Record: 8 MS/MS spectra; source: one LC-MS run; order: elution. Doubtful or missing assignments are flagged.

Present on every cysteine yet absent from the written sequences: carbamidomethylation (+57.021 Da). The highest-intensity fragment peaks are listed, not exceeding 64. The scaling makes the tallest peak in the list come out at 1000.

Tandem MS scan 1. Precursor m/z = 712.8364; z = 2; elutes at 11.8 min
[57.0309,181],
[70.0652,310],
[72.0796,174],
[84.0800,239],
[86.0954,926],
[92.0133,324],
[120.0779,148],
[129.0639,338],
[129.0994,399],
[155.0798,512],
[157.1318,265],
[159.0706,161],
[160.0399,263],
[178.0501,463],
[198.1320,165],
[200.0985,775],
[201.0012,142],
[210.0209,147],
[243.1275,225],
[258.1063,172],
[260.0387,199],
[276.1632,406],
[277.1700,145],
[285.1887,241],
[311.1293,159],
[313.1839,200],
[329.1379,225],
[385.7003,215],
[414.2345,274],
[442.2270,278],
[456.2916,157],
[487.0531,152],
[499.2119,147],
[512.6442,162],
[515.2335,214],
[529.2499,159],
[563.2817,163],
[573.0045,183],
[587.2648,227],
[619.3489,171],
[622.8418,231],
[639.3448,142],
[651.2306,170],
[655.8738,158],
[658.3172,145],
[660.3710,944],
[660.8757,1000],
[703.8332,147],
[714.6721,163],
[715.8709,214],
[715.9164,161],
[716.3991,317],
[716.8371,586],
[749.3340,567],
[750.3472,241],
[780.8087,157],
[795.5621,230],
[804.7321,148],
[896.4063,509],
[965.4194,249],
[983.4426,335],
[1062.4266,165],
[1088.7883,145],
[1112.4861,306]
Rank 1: GAALESFGESAETR
Posterior probability: 99%
Theoretical neutral mass: 1423.6579 Da; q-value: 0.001; Order taken from the database: G1-A2, G8-E9, S10-E12, T13-R14
Interpreted peaks:
m/z 86.0954: immonium L/I
m/z 200.0985: b3
m/z 749.3340: y7
m/z 896.4063: y8
m/z 276.1632: y2
m/z 129.0639: b2
m/z 983.4426: y9
m/z 1112.4861: y10
m/z 442.2270: b5
m/z 414.2345: a5
m/z 965.4194: y9-H2O
m/z 285.1887: a4
m/z 313.1839: b4
m/z 563.2817: y5
m/z 529.2499: b6
m/z 120.0779: immonium F
m/z 703.8332: p-H2O^2+
m/z 658.3172: b7-H2O

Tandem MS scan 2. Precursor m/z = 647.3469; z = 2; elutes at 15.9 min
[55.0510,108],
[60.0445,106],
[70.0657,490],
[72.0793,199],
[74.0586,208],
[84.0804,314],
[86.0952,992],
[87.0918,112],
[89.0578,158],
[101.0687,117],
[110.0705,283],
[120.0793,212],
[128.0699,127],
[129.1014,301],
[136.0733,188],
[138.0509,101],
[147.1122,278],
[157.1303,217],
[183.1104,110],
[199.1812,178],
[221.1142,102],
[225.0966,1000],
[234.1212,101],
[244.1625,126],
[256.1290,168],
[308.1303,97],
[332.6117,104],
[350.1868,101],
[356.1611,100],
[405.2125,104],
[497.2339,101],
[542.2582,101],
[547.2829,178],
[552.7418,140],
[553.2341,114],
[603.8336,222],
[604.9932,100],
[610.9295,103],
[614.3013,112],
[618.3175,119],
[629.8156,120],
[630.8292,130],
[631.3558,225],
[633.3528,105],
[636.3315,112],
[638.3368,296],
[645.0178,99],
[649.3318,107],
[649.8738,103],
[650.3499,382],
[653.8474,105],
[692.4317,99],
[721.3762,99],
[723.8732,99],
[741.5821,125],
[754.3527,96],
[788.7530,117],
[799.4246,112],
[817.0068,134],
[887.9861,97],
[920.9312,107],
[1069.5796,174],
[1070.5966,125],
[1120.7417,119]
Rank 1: SHTEFIFATIK
Posterior probability: 90%
Theoretical neutral mass: 1292.6765 Da; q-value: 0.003; Protein match: Isoleucine--tRNA ligase, cytoplasmic (IARS1, A0A8D0NUF4); Protein positions: 1028-1038; Order taken from the database: T3-F5, I6-I10
Interpreted peaks:
m/z 225.0966: b2
m/z 86.0952: immonium L/I
m/z 84.0804: immonium K-NH3
m/z 129.1014: y1-H2O
m/z 638.3368: p-H2O^2+
m/z 110.0705: immonium H
m/z 147.1122: y1
m/z 603.8336: y10^2+
m/z 120.0793: immonium F
m/z 74.0586: immonium T
m/z 1069.5796: y9
m/z 60.0445: a1
m/z 692.4317: y6
m/z 308.1303: b3-H2O

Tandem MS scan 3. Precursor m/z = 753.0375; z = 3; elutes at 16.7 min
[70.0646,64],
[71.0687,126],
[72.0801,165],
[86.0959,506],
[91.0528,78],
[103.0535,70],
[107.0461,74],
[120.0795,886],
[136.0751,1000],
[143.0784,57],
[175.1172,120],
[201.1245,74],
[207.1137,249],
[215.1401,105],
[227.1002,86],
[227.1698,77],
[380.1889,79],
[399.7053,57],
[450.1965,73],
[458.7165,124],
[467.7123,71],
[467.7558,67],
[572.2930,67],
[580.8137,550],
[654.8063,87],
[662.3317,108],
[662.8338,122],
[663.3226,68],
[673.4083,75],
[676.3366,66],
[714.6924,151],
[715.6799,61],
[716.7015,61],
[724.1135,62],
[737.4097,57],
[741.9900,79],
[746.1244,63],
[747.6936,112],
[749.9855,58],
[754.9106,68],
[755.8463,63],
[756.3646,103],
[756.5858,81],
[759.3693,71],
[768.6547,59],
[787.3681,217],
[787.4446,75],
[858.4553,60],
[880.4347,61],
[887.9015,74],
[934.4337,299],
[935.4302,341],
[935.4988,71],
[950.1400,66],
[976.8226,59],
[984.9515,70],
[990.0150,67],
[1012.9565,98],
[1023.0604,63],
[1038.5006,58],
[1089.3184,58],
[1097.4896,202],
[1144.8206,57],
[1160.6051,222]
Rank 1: DARDESIFYPEFNQLKER
Posterior probability: 90%
Theoretical neutral mass: 2256.0811 Da; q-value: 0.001; Order taken from the database: A2-I7, P10-E11, Q14-E17
Interpreted peaks:
m/z 136.0751: immonium Y
m/z 120.0795: immonium F
m/z 580.8137: y9^2+
m/z 86.0959: immonium L/I
m/z 935.4302: b8 13C
m/z 934.4337: b8
m/z 1160.6051: y9
m/z 787.3681: b7
m/z 1097.4896: b9
m/z 714.6924: y17^3+
m/z 458.7165: b8-H2O^2+
m/z 662.8338: y10^2+ 13C
m/z 175.1172: y1
m/z 662.3317: y10^2+
m/z 787.4446: y6
m/z 673.4083: y5
m/z 201.1245: int. SI
m/z 467.7123: b8^2+
m/z 467.7558: y7^2+
m/z 572.2930: y9-NH3^2+
m/z 70.0646: immonium P

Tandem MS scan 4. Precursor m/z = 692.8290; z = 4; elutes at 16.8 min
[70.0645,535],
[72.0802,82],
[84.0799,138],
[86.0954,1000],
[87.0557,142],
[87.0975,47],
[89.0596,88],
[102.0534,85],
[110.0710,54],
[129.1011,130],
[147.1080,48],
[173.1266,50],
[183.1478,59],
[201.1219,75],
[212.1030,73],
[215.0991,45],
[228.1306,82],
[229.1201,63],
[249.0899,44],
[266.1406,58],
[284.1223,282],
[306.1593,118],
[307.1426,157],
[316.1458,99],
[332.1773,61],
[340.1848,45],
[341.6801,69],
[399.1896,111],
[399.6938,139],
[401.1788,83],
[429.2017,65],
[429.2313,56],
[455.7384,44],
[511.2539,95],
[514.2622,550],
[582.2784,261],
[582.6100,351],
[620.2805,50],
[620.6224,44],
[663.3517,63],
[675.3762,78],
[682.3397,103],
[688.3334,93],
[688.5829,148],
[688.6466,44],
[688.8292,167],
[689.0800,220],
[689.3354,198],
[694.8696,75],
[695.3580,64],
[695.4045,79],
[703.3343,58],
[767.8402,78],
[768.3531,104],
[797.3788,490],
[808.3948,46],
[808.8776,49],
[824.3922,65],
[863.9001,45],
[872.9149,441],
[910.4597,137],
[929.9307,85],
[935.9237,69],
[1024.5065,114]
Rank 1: RDELPADLNPLEHDFVEDKEVCK
Posterior probability: 99%
Theoretical neutral mass: 2767.3123 Da; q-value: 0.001; Order taken from the database: R1-E3, H13-D14, F15-D18, K19-V21, C22-K23
Interpreted peaks:
m/z 86.0954: immonium L/I
m/z 514.2622: b4
m/z 70.0645: immonium P
m/z 797.3788: b7
m/z 872.9149: y14^2+
m/z 582.6100: y14^3+ 13C
m/z 284.1223: int. PAD
m/z 582.2784: y14^3+
m/z 689.0800: p-NH3^4+ 13C2
m/z 689.3354: p-NH3^4+ 13C3
m/z 688.8292: p-NH3^4+ 13C
m/z 307.1426: y2
m/z 688.5829: p-NH3^4+
m/z 87.0557: immonium N
m/z 84.0799: immonium K-NH3
m/z 910.4597: b8
m/z 129.1011: y1-H2O
m/z 306.1593: b5^2+
m/z 1024.5065: b9
m/z 399.1896: b7^2+
m/z 682.3397: b6
m/z 511.2539: int. PADLN
m/z 688.3334: p-H2O^4+
m/z 929.9307: y15^2+
m/z 102.0534: immonium E
m/z 401.1788: b3
m/z 72.0802: immonium V
m/z 767.8402: y12^2+
m/z 201.1219: int. DL-CO
m/z 212.1030: int. NP
m/z 341.6801: b6^2+
m/z 824.3922: y13^2+
m/z 229.1201: int. DL
m/z 663.3517: y5
m/z 332.1773: y5^2+
m/z 703.3343: y11^2+
m/z 110.0710: immonium H
m/z 620.2805: y15^3+
m/z 87.0975: immonium L/I 13C
m/z 808.3948: b14^2+
m/z 863.9001: y14-H2O^2+
m/z 340.1848: int. ELP
m/z 455.7384: b8^2+

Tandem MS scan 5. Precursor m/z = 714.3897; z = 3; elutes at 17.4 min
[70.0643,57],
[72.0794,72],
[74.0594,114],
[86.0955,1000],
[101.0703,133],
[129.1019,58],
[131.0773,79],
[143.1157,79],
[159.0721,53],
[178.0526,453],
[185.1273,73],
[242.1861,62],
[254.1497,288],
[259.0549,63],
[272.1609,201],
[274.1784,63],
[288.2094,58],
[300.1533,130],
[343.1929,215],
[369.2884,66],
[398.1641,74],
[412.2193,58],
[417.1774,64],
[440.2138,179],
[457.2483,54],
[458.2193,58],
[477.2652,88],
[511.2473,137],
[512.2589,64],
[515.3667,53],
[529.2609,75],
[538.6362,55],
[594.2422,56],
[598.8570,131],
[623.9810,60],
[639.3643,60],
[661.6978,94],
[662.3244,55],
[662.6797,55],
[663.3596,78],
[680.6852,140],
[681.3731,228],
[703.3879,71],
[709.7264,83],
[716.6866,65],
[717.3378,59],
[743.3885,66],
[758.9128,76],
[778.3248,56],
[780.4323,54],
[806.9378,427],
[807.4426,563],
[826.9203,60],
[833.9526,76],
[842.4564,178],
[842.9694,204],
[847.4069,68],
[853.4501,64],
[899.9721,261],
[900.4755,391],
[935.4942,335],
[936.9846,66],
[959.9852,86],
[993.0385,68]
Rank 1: GTIADAPGFDPLRDAEVLRK
Posterior probability: 90%
Theoretical neutral mass: 2140.1277 Da; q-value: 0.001; Order taken from the database: G1-I3, P7-D10, P11-E16, V17-R19
Interpreted peaks:
m/z 86.0955: immonium L/I
m/z 807.4426: y14^2+ 13C
m/z 806.9378: y14^2+
m/z 900.4755: y16^2+ 13C
m/z 935.4942: y17^2+
m/z 254.1497: b3-H2O
m/z 899.9721: y16^2+
m/z 343.1929: b4
m/z 272.1609: b3
m/z 440.2138: b5-H2O
m/z 842.4564: y15^2+
m/z 511.2473: b6-H2O
m/z 598.8570: y10^2+
m/z 300.1533: int. IAD
m/z 74.0594: y1^2+
m/z 833.9526: y15-NH3^2+
m/z 529.2609: b6
m/z 185.1273: int. IA
m/z 72.0794: immonium V
m/z 417.1774: int. PGFD
m/z 129.1019: y1-H2O
m/z 458.2193: b5
m/z 70.0643: immonium P
m/z 515.3667: y4

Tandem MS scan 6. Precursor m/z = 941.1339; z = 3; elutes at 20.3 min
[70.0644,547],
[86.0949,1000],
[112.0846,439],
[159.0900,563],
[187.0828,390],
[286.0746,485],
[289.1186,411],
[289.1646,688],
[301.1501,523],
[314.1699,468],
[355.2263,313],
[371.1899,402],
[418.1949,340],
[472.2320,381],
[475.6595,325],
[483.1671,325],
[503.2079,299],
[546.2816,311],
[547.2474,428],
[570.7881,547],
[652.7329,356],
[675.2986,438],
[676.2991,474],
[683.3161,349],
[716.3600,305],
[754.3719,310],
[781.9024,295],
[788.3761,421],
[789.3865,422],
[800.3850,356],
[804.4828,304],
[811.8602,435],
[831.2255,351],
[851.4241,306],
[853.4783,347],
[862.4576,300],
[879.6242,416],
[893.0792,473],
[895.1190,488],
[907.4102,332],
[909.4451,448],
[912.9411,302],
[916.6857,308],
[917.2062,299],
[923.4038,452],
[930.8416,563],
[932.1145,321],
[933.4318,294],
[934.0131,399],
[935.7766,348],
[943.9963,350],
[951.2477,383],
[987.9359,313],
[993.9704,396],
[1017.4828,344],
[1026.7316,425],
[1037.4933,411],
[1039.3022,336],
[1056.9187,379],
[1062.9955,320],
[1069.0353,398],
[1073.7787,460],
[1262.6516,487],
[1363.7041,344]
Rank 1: LSKDFSALESQLQDTQELLQEENR
Posterior probability: 90%
Theoretical neutral mass: 2820.3777 Da; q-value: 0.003; Order taken from the database: L1-L8, E9-D14, T15-L18, N23-R24
Interpreted peaks:
m/z 86.0949: immonium L/I
m/z 289.1646: y2
m/z 570.7881: y9-H2O^2+
m/z 675.2986: y5
m/z 547.2474: y4
m/z 789.3865: y6 13C
m/z 788.3761: y6
m/z 862.4576: b8
m/z 781.9024: b14^2+

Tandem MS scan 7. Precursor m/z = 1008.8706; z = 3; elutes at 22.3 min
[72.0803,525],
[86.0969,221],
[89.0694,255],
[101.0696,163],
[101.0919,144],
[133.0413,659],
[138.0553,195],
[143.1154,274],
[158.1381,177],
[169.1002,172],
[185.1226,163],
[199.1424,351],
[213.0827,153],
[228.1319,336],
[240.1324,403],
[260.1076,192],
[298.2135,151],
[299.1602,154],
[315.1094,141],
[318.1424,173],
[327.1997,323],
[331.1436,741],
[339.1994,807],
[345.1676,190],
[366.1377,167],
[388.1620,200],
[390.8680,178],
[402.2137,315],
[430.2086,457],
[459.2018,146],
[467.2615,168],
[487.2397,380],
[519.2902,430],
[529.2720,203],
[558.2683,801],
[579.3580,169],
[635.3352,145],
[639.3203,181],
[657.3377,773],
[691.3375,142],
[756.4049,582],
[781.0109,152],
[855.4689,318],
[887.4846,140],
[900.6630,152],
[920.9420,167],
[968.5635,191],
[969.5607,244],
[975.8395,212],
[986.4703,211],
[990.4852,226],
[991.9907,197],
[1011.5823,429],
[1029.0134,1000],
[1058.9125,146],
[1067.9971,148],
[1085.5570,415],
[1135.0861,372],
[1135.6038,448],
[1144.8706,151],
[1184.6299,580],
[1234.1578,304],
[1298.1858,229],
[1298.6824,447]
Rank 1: VACVQVVVIPCGITNALAEEDRDALIAK
Posterior probability: 90%
Theoretical neutral mass: 3023.5784 Da; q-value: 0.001; Order taken from the database: A2-C3, P10-K28
Interpreted peaks:
m/z 1029.0134: y19^2+
m/z 558.2683: b5
m/z 657.3377: b6
m/z 331.1436: b3
m/z 133.0413: immonium C(cam)
m/z 756.4049: b7
m/z 1184.6299: y22^2+
m/z 72.0803: immonium V
m/z 430.2086: b4
m/z 1298.6824: y24^2+ 13C
m/z 1085.5570: y20^2+
m/z 1135.0861: y21^2+
m/z 199.1424: int. VV
m/z 228.1319: int. VQ
m/z 327.1997: int. VQV
m/z 855.4689: b8
m/z 402.2137: a4
m/z 1234.1578: y23^2+
m/z 143.1154: a2
m/z 1298.1858: y24^2+
m/z 86.0969: immonium L/I
m/z 975.8395: y27^3+
m/z 388.1620: int. CVQ
m/z 260.1076: int. CV
m/z 968.5635: b9
m/z 639.3203: b6-H2O
m/z 101.0696: immonium Q
m/z 298.2135: int. VVV
m/z 459.2018: int. ACVQ
m/z 315.1094: int. PCG

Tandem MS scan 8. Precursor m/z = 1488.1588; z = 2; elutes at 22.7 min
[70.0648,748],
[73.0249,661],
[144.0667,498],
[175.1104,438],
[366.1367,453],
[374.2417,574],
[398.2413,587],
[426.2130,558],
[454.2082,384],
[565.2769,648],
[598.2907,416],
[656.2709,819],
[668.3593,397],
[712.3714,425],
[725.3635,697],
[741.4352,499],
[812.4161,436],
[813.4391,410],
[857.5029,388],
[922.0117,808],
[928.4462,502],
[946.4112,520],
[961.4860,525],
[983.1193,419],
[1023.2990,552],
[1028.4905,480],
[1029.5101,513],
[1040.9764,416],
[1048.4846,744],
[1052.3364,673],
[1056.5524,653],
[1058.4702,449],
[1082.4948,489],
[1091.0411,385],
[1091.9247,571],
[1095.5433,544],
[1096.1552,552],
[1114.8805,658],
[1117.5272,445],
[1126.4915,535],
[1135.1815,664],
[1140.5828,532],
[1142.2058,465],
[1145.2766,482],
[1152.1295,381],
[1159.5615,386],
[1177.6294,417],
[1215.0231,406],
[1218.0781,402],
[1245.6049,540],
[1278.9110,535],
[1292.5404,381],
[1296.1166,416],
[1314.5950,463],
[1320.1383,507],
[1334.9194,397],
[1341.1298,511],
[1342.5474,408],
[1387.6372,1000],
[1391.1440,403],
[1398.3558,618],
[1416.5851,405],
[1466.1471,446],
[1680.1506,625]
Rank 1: DSPPVCPVDASGCFTEEVTDFAGQYVK
Posterior probability: 60%
Runners-up: something unlisted 40%
Interpreted peaks:
m/z 656.2709: b6
m/z 70.0648: immonium P
m/z 1028.4905: y9
m/z 812.4161: y7
m/z 1342.5474: b13

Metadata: Material from Sus scrofa domesticus was analysed. Sample details: strain: Large White x Landrace crossbred sows; time: day 6 after onset of estrus or insemination; method: Agilent 6550 Q-TOF, reversed-phase C18, positive ESI, auto MS/MS. Proteins were subjected to digestion with trypsin. Fragmentation type: CID.